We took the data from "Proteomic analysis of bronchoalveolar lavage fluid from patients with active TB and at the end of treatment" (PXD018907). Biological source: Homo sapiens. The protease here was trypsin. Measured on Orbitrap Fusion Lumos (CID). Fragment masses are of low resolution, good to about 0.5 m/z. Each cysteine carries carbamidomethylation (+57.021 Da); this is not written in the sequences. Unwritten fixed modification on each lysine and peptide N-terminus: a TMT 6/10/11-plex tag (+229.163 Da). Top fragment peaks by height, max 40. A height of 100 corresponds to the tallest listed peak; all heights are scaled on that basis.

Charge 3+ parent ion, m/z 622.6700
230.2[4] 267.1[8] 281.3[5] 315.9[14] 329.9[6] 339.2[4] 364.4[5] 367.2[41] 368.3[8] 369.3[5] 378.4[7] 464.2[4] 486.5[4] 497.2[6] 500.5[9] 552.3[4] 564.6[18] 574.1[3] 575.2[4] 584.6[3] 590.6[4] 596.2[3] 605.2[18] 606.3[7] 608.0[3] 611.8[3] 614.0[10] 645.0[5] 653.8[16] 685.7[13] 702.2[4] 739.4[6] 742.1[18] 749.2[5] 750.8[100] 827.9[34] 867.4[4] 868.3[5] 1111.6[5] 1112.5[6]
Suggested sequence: HPPPPPFQNQQRPP
Confidence: very high
Alternatives: none close
Calculated mass: 1864.9899 Da | Error: -0.9 ppm | Explained intensity: 75% | Source protein: Proline-rich protein 4 (PRR4, Q16378) | Position in protein: 82-95 | Organism: Homo sapiens | Specificity: one end was not made by the enzyme
Ion assignments: 497.2 [y4]; 739.4 [y6]; 867.4 [y7]; 1111.6 [y9]; 605.2 [y10++]; 653.8 [y11++]; 750.8 [y13++]; 367.2 [b1]; 464.2 [b2]; 281.3 [b3++]; 329.9 [b4++]; 378.4 [b5++]; 500.5 [b7++]; 564.6 [b8++]; 685.7 [b10++]; 827.9 [b12++]; 742.1 [y13-NH3++]; 339.2 [a1]; 368.3 [b1 isotope]